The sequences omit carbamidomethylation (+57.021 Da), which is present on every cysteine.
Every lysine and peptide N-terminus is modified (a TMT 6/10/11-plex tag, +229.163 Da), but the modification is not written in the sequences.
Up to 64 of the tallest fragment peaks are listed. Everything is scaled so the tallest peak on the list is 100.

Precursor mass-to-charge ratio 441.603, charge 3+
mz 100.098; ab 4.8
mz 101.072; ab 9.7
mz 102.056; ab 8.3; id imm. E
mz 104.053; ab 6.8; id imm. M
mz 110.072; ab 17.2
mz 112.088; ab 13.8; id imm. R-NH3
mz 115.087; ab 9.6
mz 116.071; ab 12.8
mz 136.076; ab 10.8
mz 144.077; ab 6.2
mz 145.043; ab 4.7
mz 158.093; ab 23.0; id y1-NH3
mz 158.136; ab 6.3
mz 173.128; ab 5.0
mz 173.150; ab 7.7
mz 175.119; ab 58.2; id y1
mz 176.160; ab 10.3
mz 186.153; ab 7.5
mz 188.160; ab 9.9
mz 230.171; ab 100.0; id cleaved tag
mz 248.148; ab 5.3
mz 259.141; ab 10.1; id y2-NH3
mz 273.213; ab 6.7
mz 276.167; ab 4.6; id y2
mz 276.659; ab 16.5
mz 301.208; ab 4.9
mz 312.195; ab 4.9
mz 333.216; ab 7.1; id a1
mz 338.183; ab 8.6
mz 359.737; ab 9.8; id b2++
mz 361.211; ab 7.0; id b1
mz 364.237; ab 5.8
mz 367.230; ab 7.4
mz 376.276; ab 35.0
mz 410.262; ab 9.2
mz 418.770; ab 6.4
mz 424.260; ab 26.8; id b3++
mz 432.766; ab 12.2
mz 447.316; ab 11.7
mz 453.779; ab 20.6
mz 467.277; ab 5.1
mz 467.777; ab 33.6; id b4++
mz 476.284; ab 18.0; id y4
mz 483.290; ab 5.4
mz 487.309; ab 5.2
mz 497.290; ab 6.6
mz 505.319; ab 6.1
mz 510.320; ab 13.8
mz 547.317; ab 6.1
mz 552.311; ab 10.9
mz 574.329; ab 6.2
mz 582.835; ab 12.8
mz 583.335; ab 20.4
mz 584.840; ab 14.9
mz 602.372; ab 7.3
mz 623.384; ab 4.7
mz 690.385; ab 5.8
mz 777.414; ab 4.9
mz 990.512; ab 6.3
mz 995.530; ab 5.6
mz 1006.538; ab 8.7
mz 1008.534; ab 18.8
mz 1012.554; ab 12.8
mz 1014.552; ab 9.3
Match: MKESITR (99%)
PTMs: only the fixed ones | Formula: C51[13C]8H105N13[15N]2O16S | Theoretical neutral mass: 1321.7794 Da | Matched intensity: 41% | Cleavages seen: 6 of 6 | From protein: Filamin-C (Flnc, Q8VHX6) | Location: 2135-2141 | Organism: Mus musculus | Neutral mass: 1321.787 Da | Residues whose order the peaks leave open: none

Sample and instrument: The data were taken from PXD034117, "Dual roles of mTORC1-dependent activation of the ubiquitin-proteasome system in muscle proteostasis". organism=Mus musculus. Sample details: material: skeletal muscle. The peptides come from proteins digested with trypsin. The peptides were measured on Q Exactive HF.